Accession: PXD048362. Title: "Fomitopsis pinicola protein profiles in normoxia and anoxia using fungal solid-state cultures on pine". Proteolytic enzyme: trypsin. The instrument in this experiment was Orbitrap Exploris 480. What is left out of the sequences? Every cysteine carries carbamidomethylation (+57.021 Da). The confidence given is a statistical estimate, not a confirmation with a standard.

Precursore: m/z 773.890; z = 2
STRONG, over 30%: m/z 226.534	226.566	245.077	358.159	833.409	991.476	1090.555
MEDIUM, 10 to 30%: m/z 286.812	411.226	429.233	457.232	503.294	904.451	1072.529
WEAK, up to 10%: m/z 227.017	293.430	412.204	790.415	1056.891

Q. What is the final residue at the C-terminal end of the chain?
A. Arginine (R).

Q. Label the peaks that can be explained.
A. 503.294 y4 | 833.409 y7 | 904.451 y8 | 991.476 y9 | 1090.555 y10 | 245.077 b2 | 358.159 b3 | 457.232 b4 | 1072.529 y10-H2O | 429.233 a4

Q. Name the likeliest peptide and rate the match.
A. EDLVVSASQDQTVR (very high, 99%)

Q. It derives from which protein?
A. Coatomer subunit alpha (DAEQUDRAFT_668545, A0A165QUH2, Daedalea quercina), residues 152 to 165 (other genes whose proteins hold it: 1).

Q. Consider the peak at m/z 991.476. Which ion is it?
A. At m/z 991.476: y9, corresponding to the last 9 residues (SASQDQTVR), charge 1+.

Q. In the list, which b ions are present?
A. b2, b3 and b4.